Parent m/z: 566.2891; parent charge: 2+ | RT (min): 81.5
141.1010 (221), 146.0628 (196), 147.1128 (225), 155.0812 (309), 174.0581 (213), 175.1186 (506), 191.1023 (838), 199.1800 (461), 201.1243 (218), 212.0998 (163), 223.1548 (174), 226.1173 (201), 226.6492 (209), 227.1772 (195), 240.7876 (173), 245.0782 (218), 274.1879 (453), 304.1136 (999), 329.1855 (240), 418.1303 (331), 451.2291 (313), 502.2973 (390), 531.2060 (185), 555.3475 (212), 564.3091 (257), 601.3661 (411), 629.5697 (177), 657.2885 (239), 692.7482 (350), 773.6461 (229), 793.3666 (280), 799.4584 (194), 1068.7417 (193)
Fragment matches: 175.1186 y1, 274.1879 y2, 502.2973 y4, 601.3661 y5, 174.0581 b1, 418.1303 b3, 531.2060 b4, 146.0628 a1
Sequences that fit:
1. (ac)-MEDLVVEVR - confident
Mods: acetylation on the N-terminus
Mass error: -0.5 ppm
Bonds covered: 6 of 8
Observed mass: 1130.564 Da
Order taken from the database: E2-D3, V6-E7

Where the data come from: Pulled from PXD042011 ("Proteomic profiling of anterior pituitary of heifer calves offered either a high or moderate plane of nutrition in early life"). Derived from Bos taurus. Experimental condition: material: anterior pituitary; time: 21 weeks of age. Digestion protease: trypsin. Mass spectrometer: Q Exactive HF. Fragmentation method: HCD.